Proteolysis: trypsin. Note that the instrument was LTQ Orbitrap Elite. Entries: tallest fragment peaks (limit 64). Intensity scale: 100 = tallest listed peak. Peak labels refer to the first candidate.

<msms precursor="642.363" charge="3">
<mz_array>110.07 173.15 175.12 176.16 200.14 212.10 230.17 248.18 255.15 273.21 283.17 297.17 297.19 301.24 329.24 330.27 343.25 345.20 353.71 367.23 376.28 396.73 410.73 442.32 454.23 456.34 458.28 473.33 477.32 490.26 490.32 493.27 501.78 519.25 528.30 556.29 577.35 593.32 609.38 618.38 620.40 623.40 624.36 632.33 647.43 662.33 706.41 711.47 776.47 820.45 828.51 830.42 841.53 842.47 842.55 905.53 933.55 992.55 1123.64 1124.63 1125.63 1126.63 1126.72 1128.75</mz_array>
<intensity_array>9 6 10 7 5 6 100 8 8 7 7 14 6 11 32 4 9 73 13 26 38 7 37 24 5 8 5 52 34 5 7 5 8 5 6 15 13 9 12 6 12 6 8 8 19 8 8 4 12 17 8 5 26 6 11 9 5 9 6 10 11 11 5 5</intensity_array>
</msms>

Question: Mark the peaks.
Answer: 376.28 y(1) +K[TMT6plex], 477.32 y(2) +T, 647.43 y(4) +GI, 776.47 y(5) +E, 992.55 y(7) +SE, 367.23 b(1) +[TMT6plex]-H, 593.32 b(3) +PE, 297.17 b(3)(2+), 706.41 b(4) +L, 353.71 b(4)(2+), 820.45 b(5) +N, 410.73 b(5)(2+), 501.78 b(7)-H2O(2+), 454.23 PELN internal, 110.07 Imm-H, 230.17 whole tag

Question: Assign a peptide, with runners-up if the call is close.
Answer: [TMT6plex]-HPELNISEEGITK[TMT6plex] - 99%

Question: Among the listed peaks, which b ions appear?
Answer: b1, b3, b4 and b5.

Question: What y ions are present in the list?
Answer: y1, y2, y4, y5 and y7.

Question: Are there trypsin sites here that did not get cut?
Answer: Zero missed sites.